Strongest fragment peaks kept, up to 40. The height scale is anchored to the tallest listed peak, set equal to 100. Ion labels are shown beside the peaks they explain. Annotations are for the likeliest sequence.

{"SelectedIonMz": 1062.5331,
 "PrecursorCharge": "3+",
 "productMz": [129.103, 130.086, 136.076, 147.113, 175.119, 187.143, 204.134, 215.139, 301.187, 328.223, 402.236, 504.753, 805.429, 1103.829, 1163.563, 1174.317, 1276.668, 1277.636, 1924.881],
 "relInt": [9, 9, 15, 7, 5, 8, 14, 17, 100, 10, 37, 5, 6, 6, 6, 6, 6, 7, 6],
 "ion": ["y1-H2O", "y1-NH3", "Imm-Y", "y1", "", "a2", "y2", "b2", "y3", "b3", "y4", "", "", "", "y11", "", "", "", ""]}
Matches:
#1 TILYSLNPNDNYVIASMINSFQDGITPGK (prob. 90%)
Formula: C142H221N35O46S | Theoretical neutral mass: 3184.5751 Da | Precursor mass error: +0.8 ppm | Cleavages seen: 7 of 28 | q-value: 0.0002 | Taxon: Bacillus subtilis | Neutral mass: 3184.577 Da | Residues whose order the peaks leave open: T1-I2, Y4-I18, N19-I25

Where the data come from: The biological material was derived from Bacillus subtilis subsp. subtilis str. 168. Digestion of the proteins employed trypsin. The experiment used Q Exactive as its mass spectrometer.